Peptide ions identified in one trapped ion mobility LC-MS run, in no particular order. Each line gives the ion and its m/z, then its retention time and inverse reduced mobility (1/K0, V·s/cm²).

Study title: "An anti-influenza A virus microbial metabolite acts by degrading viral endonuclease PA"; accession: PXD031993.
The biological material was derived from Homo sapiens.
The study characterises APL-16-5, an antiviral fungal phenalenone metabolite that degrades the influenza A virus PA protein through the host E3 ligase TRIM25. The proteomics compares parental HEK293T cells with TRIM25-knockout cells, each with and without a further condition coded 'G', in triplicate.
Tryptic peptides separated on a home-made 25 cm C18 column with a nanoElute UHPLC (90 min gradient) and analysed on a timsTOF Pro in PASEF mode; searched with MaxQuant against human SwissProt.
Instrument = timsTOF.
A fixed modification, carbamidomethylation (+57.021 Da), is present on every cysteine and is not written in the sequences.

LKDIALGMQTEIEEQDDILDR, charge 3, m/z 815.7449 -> 1/K0 0.973, RT 63.3 min
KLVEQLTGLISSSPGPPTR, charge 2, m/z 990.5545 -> 1/K0 1.217, RT 55.0 min
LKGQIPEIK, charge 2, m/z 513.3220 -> 1/K0 0.870, RT 21.3 min
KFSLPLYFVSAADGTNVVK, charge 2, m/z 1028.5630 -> 1/K0 1.245, RT 74.9 min
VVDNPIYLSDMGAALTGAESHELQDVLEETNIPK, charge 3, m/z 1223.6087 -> 1/K0 1.195, RT 86.5 min
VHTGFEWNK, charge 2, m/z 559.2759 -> 1/K0 0.871, RT 22.6 min
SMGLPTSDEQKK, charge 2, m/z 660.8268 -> 1/K0 0.948, RT 13.6 min
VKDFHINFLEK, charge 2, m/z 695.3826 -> 1/K0 1.013, RT 41.4 min
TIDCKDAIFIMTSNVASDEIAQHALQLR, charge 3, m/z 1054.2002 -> 1/K0 1.255, RT 79.9 min
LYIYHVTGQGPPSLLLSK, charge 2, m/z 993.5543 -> 1/K0 1.205, RT 60.7 min
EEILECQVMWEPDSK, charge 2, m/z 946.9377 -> 1/K0 1.134, RT 57.2 min
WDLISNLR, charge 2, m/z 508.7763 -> 1/K0 0.870, RT 59.7 min
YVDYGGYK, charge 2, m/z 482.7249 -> 1/K0 0.830, RT 17.8 min
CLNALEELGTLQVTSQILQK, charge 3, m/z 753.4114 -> 1/K0 1.034, RT 83.1 min
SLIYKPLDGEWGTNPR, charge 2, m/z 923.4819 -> 1/K0 1.137, RT 47.9 min
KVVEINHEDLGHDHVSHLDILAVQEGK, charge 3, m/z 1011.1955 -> 1/K0 1.070, RT 36.7 min
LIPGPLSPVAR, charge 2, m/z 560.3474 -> 1/K0 0.882, RT 46.9 min
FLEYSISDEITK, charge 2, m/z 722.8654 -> 1/K0 1.001, RT 53.5 min
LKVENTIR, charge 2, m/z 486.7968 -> 1/K0 0.870, RT 12.2 min
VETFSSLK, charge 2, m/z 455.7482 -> 1/K0 0.818, RT 24.9 min
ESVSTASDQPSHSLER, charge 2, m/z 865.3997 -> 1/K0 1.104, RT 11.0 min
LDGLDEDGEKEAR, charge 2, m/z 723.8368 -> 1/K0 1.044, RT 13.7 min
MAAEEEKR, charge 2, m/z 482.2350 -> 1/K0 0.845, RT 6.3 min
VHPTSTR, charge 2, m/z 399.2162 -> 1/K0 0.767, RT 0.2 min
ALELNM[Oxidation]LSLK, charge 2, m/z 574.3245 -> 1/K0 0.920, RT 51.7 min
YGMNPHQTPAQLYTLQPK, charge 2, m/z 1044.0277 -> 1/K0 1.238, RT 41.4 min
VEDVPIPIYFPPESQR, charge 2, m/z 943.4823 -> 1/K0 1.149, RT 75.1 min
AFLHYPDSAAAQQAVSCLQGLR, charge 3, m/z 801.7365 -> 1/K0 0.988, RT 63.9 min
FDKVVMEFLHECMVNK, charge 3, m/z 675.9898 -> 1/K0 0.936, RT 62.3 min
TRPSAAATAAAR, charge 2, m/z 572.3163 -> 1/K0 0.902, RT 7.0 min
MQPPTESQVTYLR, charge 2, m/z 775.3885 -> 1/K0 1.049, RT 37.6 min
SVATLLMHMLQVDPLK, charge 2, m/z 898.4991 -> 1/K0 1.188, RT 88.7 min
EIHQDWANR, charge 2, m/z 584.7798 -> 1/K0 0.917, RT 11.7 min
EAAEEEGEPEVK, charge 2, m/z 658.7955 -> 1/K0 0.942, RT 10.2 min
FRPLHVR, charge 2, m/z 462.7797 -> 1/K0 0.833, RT 10.2 min
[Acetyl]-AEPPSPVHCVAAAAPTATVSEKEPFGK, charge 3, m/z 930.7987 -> 1/K0 1.188, RT 48.2 min
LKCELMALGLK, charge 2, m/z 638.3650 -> 1/K0 0.975, RT 46.8 min
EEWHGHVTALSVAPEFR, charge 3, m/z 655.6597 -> 1/K0 0.845, RT 43.7 min
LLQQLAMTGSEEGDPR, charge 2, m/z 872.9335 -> 1/K0 1.105, RT 42.2 min
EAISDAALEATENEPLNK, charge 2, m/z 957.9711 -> 1/K0 1.211, RT 46.0 min
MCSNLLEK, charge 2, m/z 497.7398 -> 1/K0 0.873, RT 22.7 min
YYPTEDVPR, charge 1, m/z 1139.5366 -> 1/K0 1.232, RT 24.5 min
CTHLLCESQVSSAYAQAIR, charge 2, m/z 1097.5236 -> 1/K0 1.227, RT 42.5 min
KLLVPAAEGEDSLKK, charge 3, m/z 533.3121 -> 1/K0 0.883, RT 24.1 min
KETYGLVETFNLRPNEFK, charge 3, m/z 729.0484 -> 1/K0 0.993, RT 53.4 min
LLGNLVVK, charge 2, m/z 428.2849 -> 1/K0 0.806, RT 41.7 min
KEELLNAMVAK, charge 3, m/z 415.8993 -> 1/K0 0.774, RT 31.7 min
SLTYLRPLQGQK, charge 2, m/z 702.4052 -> 1/K0 1.036, RT 32.7 min
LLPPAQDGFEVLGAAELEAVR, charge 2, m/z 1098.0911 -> 1/K0 1.274, RT 82.5 min